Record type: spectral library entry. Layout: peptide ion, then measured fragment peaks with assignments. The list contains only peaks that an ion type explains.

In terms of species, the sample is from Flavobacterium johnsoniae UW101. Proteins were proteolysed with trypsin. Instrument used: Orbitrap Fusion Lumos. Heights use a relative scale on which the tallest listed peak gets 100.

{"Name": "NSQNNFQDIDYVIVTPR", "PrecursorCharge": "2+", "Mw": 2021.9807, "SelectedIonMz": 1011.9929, "data": [[175.118, 33, "y1"], [272.170, 37, "y2"], [373.218, 100, "y3"], [472.286, 48, "y4"], [585.369, 73, "y5"], [847.500, 52, "y7"], [962.526, 61, "y8"], [1075.614, 81, "y9"], [1190.636, 72, "y10"], [1318.693, 67, "y11"], [1465.756, 61, "y12"]]}
Confidence in the match: very strong